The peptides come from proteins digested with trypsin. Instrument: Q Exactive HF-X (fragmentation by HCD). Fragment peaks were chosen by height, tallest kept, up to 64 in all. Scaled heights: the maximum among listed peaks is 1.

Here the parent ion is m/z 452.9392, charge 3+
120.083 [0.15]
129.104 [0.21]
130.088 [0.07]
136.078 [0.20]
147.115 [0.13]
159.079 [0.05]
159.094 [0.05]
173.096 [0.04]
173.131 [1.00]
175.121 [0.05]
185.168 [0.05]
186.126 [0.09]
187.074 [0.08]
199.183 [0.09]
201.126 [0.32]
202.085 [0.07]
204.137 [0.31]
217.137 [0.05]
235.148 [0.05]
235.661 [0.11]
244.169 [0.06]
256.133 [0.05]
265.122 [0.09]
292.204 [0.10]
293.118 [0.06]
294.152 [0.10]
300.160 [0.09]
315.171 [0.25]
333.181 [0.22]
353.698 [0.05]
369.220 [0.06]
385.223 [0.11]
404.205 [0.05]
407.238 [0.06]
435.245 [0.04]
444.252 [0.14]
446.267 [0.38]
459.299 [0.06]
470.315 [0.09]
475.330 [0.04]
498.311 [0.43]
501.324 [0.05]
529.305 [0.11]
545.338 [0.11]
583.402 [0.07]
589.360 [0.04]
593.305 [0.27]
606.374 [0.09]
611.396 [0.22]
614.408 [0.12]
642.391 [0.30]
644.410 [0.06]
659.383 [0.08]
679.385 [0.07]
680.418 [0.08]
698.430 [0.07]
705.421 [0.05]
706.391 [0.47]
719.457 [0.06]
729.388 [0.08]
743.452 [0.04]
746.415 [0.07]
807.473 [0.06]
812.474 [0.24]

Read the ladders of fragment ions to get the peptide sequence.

Given a precursor m/z of 452.9392 and a charge of 3+, the neutral mass equals 1355.796 Da.

y ladder from the C-terminus, baseline water + proton = 19.018:
y1 147.115: +128.097 = K
y2 204.137: +57.022 = G
y3 333.181: +129.044 = E
y4 446.267: +113.086 = L/I
y5 545.338: +99.071 = V
y6 659.383: +114.045 = N
y7 746.415: +87.032 = S
MH+ - last y ion: 610.39 = unidentified residues

Start at 1.007 (a proton) and follow the b series from the N-terminus:
b? 385.223: +384.216 = unidentified residues
b? 498.311: +113.088 = L/I
b? 611.396: +113.085 = L/I
b? 698.430: +87.034 = S
b? 812.474: +114.044 = N

So far the sequence reads <gap 384.216>LLSNVLEGK, with masses in place of the unread parts. Mass does not tell L from I, so L stands for either.

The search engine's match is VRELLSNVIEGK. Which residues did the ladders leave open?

384.216 = VRE (calculated 384.212)
Calculated mass 1355.777 Da; observed 1355.796 Da.

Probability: 0.99
Peak annotations: 147.115 y1; 204.137 y2; 333.181 y3; 446.267 y4; 545.338 y5; 659.383 y6; 746.415 y7; 385.223 b3; 498.311 b4; 611.396 b5; 698.430 b6; 812.474 b7; 129.104 y1-18; 130.088 y1-17; 186.126 y2-18; 315.171 y3-18; 729.388 y7-17; 120.083 b2-17^2; 680.418 b6-18; 470.315 a4; 583.402 a5; 300.160 internal IEG